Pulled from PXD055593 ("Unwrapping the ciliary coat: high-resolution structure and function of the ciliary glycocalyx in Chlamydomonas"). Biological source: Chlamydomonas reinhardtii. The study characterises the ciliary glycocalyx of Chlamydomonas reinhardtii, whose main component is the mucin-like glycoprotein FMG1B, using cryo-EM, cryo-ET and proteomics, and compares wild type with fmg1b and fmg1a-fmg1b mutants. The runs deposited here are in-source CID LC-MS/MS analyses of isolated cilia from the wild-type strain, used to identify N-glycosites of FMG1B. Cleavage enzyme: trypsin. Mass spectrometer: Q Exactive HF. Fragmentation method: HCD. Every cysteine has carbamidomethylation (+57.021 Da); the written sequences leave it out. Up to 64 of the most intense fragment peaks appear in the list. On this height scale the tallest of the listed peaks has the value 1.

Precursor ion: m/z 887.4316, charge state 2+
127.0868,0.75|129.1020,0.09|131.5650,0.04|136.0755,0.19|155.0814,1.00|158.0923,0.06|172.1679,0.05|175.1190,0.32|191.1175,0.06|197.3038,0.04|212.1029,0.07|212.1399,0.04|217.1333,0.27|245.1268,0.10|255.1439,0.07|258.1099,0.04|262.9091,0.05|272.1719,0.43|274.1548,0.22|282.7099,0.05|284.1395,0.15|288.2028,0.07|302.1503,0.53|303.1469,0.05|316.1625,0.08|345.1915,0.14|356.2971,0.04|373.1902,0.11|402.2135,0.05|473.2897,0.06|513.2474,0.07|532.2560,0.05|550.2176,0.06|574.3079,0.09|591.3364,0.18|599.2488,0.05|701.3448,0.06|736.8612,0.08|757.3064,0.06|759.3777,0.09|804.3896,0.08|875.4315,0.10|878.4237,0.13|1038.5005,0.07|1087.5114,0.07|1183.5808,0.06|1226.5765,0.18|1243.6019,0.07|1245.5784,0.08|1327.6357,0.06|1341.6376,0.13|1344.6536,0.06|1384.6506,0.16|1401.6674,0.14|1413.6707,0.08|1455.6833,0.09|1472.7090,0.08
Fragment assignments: 127.0868 -> a2 | 136.0755 -> imm. Y | 155.0814 -> b2 | 158.0923 -> y1-NH3 | 175.1190 -> y1 | 217.1333 -> PF-CO internal | 245.1268 -> PF internal | 255.1439 -> y2-NH3 | 272.1719 -> y2 | 274.1548 -> a3 | 284.1395 -> b3-H2O | 302.1503 -> b3 | 345.1915 -> a4 | 373.1902 -> b4 | 513.2474 -> b6-H2O | 574.3079 -> y4-NH3 | 591.3364 -> y4 | 701.3448 -> y12 2+ | 736.8612 -> y13 2+ | 875.4315 -> y7-NH3 | 878.4237 -> prec-H2O 2+ | 1038.5005 -> y8-NH3 | 1226.5765 -> y10-NH3 | 1243.6019 -> y10 | 1327.6357 -> y11-NH3 | 1344.6536 -> y11 | 1384.6506 -> y12-NH3 | 1401.6674 -> y12 | 1455.6833 -> y13-NH3 | 1472.7090 -> y13
Likeliest peptide: GPFAGTSTYATEYRPR 0.99
Mods: none; Monoisotopic mass: 1772.8482 Da; Mass error: +0.3 ppm; Backbone bonds with an ion: 8 of 15; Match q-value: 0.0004; Measured neutral mass: 1772.849 Da